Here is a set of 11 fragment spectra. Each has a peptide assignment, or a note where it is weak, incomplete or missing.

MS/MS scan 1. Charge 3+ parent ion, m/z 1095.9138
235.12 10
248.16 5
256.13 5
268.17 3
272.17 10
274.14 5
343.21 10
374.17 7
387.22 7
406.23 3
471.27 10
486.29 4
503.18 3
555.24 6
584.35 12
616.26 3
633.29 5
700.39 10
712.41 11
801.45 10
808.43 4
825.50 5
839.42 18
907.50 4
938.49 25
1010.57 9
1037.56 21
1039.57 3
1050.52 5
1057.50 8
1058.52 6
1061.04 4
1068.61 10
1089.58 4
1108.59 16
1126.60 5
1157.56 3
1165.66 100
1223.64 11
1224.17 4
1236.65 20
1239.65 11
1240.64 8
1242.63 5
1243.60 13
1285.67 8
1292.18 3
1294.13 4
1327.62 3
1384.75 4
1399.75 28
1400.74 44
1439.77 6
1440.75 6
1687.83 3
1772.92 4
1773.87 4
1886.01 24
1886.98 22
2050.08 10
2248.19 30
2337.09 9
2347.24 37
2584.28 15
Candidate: SSVIVSEHVVAQYPFEIPHPPGIPAVQSATK via the M+1 peak - near certain
Modified residues: none
Molecular formula: C151H234N38O44
Explained intensity: 60%
Cleavages seen: 15 of 30
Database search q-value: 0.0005
Identified fragments: 1165.66 (y12), 2347.24 (y22), 2248.19 (y21), 1399.75 (y14), 938.49 (b9), 1886.01 (b17), 1037.56 (b10), 1236.65 (b12), 839.42 (b8), 1108.59 (b11), 1223.64 (y23++), 700.39 (y14++), 801.45 (y8), 1068.61 (y11), 235.12 (int PH), 1285.67 (y13-NH3), 387.22 (b4), 374.17 (int PFE), 1440.75 (y27-H2O++), 1242.63 (b23++), 248.16 (y2), 274.14 (b3), 256.13 (b3-H2O), 1089.58 (prec-H2O+++), 486.29 (b5), 406.23 (y4), 1292.18 (y24++), 268.17 (int PGI)

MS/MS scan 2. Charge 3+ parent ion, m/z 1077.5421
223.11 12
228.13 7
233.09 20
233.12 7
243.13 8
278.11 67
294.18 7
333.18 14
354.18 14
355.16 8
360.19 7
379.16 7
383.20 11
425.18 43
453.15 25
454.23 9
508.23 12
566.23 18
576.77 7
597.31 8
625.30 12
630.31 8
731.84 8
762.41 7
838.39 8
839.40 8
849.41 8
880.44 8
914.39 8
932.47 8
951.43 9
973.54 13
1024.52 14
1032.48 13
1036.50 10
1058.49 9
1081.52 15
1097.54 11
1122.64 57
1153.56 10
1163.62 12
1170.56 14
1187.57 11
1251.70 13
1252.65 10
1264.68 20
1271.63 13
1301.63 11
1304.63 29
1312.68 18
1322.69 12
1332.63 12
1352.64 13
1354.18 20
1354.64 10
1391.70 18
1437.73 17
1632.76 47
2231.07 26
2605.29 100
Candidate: YNFVTPLTSM(+15.99)VVTKPEDEFNNDILIADK via the M+1 peak - toss-up; else YNFVTP(+15.99)LTSMVVTKPEDEFNNDILIADK via the M+1 peak - long shot
Positional isomers that this scan does not fully resolve.
Identified fragments, taking the likeliest candidate: 2605.29 (y23), 278.11 (b2), 1632.76 (y14), 425.18 (b3), 333.18 (y3), 1170.56 (b10), 625.30 (b5), 597.31 (a5)

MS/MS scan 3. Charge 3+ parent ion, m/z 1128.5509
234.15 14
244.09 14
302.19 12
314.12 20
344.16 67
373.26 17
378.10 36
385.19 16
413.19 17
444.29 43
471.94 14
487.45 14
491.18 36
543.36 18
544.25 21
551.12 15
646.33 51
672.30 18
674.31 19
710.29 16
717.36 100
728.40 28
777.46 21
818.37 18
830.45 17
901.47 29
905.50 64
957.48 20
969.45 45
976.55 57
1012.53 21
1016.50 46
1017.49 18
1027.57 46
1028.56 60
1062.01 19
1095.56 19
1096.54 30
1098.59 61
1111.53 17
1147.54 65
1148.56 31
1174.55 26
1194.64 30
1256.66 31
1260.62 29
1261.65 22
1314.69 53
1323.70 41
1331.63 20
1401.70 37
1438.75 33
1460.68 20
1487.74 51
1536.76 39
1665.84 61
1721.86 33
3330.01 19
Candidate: ATIIHAQYNTPISM(+15.99)YSQDAIMDAIAGQSQAR via the M+2 peak - very likely
Modified residues: oxidation on M14
Molecular formula: C144H229N41O49S2
Explained intensity: 26%
Cleavages seen: 9 of 30
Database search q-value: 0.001
Identified fragments: 717.36 (y7), 1147.54 (y11), 646.33 (y6), 1016.50 (y10), 1323.70 (b12), 1096.54 (b10-NH3), 901.47 (y9), 1260.62 (y12), 1174.55 (b21-H2O++), 1012.53 (b9), 1095.56 (b10-H2O), 830.45 (y8)

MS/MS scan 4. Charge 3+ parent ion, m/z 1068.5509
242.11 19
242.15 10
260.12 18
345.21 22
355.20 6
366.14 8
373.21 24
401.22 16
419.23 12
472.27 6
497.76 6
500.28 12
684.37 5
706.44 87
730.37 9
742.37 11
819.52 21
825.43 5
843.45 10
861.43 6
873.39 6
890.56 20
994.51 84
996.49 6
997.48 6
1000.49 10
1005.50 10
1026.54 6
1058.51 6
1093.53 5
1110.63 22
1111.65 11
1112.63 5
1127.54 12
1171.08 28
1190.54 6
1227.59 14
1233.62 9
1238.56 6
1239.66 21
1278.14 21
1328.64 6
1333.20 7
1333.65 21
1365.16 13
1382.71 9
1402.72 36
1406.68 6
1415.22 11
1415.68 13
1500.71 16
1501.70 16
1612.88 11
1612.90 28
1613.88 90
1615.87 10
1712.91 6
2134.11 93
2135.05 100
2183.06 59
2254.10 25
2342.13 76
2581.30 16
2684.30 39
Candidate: AVFTVETISAGQGEVLVYVEDPAGHREEAK via the M+2 peak - very likely
Modified residues: none
Molecular formula: C141H221N37O48
Explained intensity: 32%
Cleavages seen: 10 of 29
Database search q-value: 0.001
Identified fragments: 994.51 (y9), 2183.06 (y20), 2684.30 (y25), 1171.08 (y22++), 2254.10 (y21), 373.21 (int TISA), 1278.14 (y24++), 1333.65 (y25-H2O++), 401.22 (b4-H2O), 1501.70 (y13 isotope), 1500.71 (y13), 1227.59 (y23++), 1127.54 (y21++), 419.23 (b4), 500.28 (b5-H2O), 843.45 (b8-H2O), 730.37 (b7-H2O), 497.76 (y9++), 1238.56 (y11)

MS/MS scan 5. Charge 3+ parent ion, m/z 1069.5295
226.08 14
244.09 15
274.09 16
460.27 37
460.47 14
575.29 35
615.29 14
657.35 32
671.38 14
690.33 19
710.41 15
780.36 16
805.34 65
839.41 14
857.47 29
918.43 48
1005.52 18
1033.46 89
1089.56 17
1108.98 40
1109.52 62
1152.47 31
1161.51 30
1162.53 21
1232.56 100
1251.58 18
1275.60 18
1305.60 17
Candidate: LTLAEFISLPMGTVENQQAQDIDDDWVR via the M+2 peak - very likely
Modified residues: none
Molecular formula: C140H218N36O48S
Explained intensity: 64%
Cleavages seen: 9 of 27
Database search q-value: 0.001
Identified fragments: 1232.56 (y10), 1033.46 (y8), 805.34 (y6), 918.43 (y7), 1108.98 (y19++), 460.27 (y3), 575.29 (y4), 657.35 (b6-H2O), 1161.51 (y9), 857.47 (b8-H2O), 690.33 (y5), 244.09 (int EN), 226.08 (int EN-H2O)

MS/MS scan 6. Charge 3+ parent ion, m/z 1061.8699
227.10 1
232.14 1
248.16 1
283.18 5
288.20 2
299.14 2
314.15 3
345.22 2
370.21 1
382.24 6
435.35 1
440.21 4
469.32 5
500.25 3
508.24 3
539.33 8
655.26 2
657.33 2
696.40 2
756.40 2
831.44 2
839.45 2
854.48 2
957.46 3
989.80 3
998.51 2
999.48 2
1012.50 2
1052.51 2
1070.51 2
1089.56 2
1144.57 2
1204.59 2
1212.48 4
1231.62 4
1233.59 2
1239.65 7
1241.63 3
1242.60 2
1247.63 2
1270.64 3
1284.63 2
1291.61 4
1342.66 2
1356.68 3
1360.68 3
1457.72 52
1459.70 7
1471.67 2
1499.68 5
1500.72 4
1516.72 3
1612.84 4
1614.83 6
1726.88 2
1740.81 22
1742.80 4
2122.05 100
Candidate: SPFPAPSSTSTPLGGDILPESGTFGSHLVGNR via the M+1 peak - very likely
Modified residues: none
Molecular formula: C140H216N38O47
Explained intensity: 26%
Cleavages seen: 8 of 31
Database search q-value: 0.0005
Identified fragments: 1457.72 (y14), 1499.68 (b16), 440.21 (int PAPSS), 1231.62 (y12), 1360.68 (y13), 1270.64 (b13), 1241.63 (y25-NH3++), 314.15 (b3-H2O), 500.25 (b5), 839.45 (y8), 1342.66 (y13-H2O), 1144.57 (y11), 1284.63 (y26-H2O++)

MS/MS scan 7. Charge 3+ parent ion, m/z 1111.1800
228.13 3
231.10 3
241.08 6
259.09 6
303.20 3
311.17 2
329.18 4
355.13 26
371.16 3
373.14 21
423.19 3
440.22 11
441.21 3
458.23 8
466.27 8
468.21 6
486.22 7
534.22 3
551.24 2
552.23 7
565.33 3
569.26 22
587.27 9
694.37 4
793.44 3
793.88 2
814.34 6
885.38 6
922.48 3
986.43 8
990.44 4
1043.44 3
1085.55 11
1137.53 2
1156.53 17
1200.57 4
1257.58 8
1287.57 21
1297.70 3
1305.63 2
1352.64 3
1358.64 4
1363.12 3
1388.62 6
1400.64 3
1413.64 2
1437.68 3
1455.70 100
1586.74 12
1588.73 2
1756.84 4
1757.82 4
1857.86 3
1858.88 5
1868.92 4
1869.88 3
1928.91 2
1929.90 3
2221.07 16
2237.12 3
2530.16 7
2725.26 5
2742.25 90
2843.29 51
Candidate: EENITPDSTEFHATGLMPGTDYEVEVYGVK via the M+3 peak - near certain
Modified residues: none
Molecular formula: C146H218N34O53S
Explained intensity: 73%
Cleavages seen: 19 of 29
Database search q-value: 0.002
Identified fragments: 1455.70 (y13), 2742.25 (y25), 2843.29 (y26), 355.13 (b3-H2O), 569.26 (b5-H2O), 373.14 (b3), 1586.74 (y14), 1085.55 (y9), 587.27 (b5), 466.27 (y4), 2530.16 (y23), 486.22 (b4), 241.08 (b2-H2O), 259.09 (b2), 468.21 (b4-H2O), 2725.26 (y25-NH3), 694.37 (y6), 1358.64 (y12), 1200.57 (y10), 329.18 (int NIT), 1756.84 (y16), 922.48 (y8), 1437.68 (y13-H2O), 565.33 (y5), 371.16 (int PGTD), 231.10 (a2), 1929.90 (y18 isotope), 228.13 (int NI), 1857.86 (y17), 793.44 (y7), 534.22 (int PGTDY), 1363.12 (y25-NH3++), 303.20 (y3), 1928.91 (y18), 793.88 (y14++), 311.17 (int NIT-H2O), 1413.64 (y26-NH3++)

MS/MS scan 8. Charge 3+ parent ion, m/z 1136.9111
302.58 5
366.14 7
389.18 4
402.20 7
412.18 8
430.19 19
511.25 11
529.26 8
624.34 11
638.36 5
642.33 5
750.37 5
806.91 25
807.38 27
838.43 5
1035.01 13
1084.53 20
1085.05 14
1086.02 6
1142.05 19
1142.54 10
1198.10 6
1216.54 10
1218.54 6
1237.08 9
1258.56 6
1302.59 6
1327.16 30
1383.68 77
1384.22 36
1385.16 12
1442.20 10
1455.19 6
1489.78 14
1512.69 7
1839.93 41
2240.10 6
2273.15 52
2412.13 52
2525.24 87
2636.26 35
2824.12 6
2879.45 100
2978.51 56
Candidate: TGN(+0.98)GVVILQIEDVNDNIPVIQRPDLNMC(+57.02)NR via the M+1 peak - very likely
Modified residues: deamidation on N3 and carbamidomethylation on C28
Molecular formula: C143H239N43O49S2
Explained intensity: 70%
Cleavages seen: 11 of 29
Identified fragments: 2879.45 (y24), 2525.24 (y21), 1383.68 (y23++), 2978.51 (y25), 2412.13 (y20), 1839.93 (y15), 2636.26 (y22-NH3), 1327.16 (y22++), 806.91 (y13++), 1084.53 (y18++), 430.19 (b5), 1142.05 (y19++), 1489.78 (y25++), 1035.01 (y17++), 624.34 (b7-H2O), 511.25 (b6-H2O), 529.26 (b6), 412.18 (b5-H2O), 402.20 (a5), 642.33 (b7)

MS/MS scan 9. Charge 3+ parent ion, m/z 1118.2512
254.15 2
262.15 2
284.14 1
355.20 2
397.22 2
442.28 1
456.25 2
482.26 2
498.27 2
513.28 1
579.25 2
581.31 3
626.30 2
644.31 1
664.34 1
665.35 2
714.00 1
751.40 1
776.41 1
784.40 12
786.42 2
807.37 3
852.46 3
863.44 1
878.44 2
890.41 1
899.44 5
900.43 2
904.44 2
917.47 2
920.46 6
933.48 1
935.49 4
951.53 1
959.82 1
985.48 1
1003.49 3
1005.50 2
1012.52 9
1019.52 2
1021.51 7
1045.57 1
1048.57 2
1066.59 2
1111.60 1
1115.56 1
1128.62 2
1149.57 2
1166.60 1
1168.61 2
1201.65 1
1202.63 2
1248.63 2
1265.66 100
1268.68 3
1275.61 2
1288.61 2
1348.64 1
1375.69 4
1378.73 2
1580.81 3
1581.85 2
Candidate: GSPISAMYLTPGVTPWITTLPGVIDGGNNPGIR via the M+1 peak - near certain
Modified residues: none
Molecular formula: C151H239N39O45S
Explained intensity: 72%
Cleavages seen: 16 of 32
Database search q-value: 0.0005
Identified fragments: 1265.66 (y13), 784.40 (y8), 1012.52 (y10), 1021.51 (b10), 920.46 (b9), 899.44 (y9), 1375.69 (b14), 1003.49 (b10-H2O), 1580.81 (y16), 807.37 (b8), 397.22 (int PWI), 1378.73 (y14), 1168.61 (y12), 355.20 (b4), 626.30 (b7-H2O), 498.27 (int TPWI), 1248.63 (y13-NH3), 254.15 (int PGV), 482.26 (int PGVID), 284.14 (int PW), 1111.60 (y11), 442.28 (y4), 513.28 (b6), 644.31 (b7)

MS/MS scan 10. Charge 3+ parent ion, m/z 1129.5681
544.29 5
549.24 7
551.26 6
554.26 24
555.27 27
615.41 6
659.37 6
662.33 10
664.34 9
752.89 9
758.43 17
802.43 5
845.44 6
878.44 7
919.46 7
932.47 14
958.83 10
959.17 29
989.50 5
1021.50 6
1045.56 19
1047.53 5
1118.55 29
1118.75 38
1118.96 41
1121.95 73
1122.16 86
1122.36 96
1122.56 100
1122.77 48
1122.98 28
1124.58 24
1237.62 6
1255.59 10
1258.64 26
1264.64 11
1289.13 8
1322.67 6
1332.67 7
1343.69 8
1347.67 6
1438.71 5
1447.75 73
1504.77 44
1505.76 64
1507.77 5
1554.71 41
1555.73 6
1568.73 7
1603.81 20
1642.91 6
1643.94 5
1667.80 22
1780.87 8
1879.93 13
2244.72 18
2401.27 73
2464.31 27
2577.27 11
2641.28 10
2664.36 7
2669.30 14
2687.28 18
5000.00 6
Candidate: VTFHPSENDIDLGELLVGPYDNTVVLEELR via the M+3 peak - toss-up
Identified fragments: 1122.56 (prec-H2O+++), 1447.75 (y12), 1504.77 (y13), 1554.71 (b14), 1667.80 (b15), 1603.81 (y14), 758.43 (y6), 1879.93 (b17), 1255.59 (b23-NH3++), 752.89 (y13++), 1780.87 (b16), 1332.67 (y11-H2O), 659.37 (y5), 802.43 (y14++)

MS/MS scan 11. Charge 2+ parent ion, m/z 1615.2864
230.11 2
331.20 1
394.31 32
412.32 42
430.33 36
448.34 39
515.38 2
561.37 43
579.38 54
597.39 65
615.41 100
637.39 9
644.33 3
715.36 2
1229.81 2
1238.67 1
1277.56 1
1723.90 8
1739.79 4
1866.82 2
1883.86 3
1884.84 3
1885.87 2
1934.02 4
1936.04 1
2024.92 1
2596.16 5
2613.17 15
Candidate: GPYEVELTYDGAPIPGSPFPIEAIAPTDPSK via the M+1 peak - toss-up
Identified fragments: 1723.90 (y17), 1934.02 (y19), 644.33 (y6), 715.36 (y7), 1277.56 (b12-H2O), 331.20 (y3), 1238.67 (y12)

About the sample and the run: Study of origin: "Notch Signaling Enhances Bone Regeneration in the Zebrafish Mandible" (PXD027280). Material from Danio rerio was analysed. Enzyme used for proteolysis: trypsin. Data acquired on Q Exactive HF. Where isotope peaks gave a fragment's charge, it was converted to its singly charged m/z.